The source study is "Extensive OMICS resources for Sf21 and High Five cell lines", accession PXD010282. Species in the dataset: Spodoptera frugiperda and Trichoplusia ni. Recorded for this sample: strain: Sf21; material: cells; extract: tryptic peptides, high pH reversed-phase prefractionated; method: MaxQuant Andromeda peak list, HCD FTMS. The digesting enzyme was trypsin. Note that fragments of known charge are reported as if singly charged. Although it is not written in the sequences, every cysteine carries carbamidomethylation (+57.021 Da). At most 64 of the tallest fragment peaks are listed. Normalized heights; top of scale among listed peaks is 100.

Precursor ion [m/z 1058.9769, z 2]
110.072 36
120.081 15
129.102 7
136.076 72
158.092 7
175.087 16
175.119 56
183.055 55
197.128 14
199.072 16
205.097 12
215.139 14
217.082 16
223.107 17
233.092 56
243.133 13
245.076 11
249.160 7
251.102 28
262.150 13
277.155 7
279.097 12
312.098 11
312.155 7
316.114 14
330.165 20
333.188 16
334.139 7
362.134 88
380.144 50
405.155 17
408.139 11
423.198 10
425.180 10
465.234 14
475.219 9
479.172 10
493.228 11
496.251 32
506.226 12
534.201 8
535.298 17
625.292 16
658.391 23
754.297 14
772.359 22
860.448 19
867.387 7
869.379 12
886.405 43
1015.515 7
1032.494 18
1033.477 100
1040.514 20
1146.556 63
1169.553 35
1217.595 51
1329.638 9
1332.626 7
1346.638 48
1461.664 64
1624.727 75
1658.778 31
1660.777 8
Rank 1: YSEIYDEALFNFEYASR - 0.99
Mods: none
Elemental formula: C98H133N21O32
Explained intensity: 72%
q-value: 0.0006
Measured neutral mass: 2115.939 Da
Explained peaks: 175.119 [y1]; 262.150 [y2]; 333.188 [y3]; 496.251 [y4]; 625.292 [y5]; 772.359 [y6]; 886.405 [y7]; 1033.477 [y8]; 1146.556 [y9]; 1217.595 [y10]; 1346.638 [y11]; 1461.664 [y12]; 1624.727 [y13]; 251.102 [b2]; 380.144 [b3]; 493.228 [b4]; 158.092 [y1-NH3]; 233.092 [b2-H2O]; 362.134 [b3-H2O]; 475.219 [b4-H2O]; 223.107 [a2]; 465.234 [a4]; 199.072 [int(SE-H2O)]; 215.139 [int(EI-CO)]; 217.082 [int(SE)]; 243.133 [int(EI)]; 245.076 [int(DE)]; 249.160 [int(IY-CO)]; 277.155 [int(IY)]; 279.097 [int(YD)]; 312.155 [int(SEI-H2O)]; 316.114 [int(DEA)]; 330.165 [int(SEI)]; 408.139 [int(YDE)]; 479.172 [int(YDEA)]; 120.081 [immonium F]; 136.076 [immonium Y]